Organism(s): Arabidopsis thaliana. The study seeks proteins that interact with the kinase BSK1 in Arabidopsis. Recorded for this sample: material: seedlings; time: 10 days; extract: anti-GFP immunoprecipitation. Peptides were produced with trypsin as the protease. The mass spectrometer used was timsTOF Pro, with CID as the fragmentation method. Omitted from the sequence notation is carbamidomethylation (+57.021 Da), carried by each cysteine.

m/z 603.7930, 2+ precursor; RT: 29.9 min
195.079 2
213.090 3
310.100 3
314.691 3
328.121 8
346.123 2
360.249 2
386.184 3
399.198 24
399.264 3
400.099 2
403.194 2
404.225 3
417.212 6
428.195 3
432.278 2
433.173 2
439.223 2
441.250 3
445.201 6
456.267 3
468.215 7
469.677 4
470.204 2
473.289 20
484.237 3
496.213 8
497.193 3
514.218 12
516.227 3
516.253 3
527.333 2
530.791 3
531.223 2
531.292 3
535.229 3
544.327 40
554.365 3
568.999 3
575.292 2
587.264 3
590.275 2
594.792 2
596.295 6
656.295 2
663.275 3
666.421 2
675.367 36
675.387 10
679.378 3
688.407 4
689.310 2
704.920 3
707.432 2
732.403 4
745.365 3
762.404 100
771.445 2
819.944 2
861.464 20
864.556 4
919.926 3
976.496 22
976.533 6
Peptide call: ETDVSMANALR
Confidence in the match: near certain
PTMs: none; Monoisotopic mass: 1205.5710 Da; Precursor error: +0.3 ppm; Cleavages seen: 6 of 10; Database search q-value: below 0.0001; Neutral mass: 1205.571 Da
Matched peaks: 213.090 (b2-H2O); 328.121 (b3-H2O); 346.123 (b3); 445.201 (b4); 456.267 (y4-NH3); 473.289 (y4); 514.218 (b5-H2O); 544.327 (y5); 594.792 (parent-H2O²⁺); 663.275 (b6); 675.367 (y6); 745.365 (y7-NH3); 762.404 (y7); 861.464 (y8); 976.496 (y9)